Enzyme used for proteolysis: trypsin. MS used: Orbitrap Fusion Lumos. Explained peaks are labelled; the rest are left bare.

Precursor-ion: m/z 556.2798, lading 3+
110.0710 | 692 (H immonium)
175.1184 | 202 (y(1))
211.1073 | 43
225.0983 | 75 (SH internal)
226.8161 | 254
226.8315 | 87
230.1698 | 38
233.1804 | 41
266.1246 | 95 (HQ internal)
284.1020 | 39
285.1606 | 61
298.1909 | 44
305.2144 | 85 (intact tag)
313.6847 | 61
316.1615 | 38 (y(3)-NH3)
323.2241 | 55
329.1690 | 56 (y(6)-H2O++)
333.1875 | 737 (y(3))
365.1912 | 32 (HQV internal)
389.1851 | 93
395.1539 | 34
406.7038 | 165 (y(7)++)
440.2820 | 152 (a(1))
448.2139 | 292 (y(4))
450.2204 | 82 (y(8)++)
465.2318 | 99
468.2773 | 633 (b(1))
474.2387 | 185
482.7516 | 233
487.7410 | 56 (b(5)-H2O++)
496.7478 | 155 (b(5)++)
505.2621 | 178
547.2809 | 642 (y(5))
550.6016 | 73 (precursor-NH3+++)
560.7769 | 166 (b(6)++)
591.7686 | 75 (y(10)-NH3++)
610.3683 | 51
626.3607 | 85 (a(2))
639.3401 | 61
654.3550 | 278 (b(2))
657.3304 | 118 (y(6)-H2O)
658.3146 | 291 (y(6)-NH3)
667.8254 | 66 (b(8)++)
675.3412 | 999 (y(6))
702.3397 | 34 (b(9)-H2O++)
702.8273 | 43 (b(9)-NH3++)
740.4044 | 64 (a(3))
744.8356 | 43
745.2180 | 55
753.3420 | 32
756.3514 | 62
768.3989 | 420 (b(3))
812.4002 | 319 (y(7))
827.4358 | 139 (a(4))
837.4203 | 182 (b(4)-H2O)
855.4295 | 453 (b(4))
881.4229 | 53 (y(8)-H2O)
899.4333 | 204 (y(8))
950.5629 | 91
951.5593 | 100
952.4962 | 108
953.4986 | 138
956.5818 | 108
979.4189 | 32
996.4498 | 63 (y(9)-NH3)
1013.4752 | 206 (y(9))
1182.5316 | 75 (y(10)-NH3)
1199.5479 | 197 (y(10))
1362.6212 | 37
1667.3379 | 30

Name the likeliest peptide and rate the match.
[TMTpro]-YWNSHQVDSAR
Reliability: 99%

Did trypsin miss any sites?
No missed sites.

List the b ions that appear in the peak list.
b1, b2, b3, b4, b5, b6 and b8.

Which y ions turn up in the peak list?
y1, y3, y4, y5, y6, y7, y8, y9 and y10.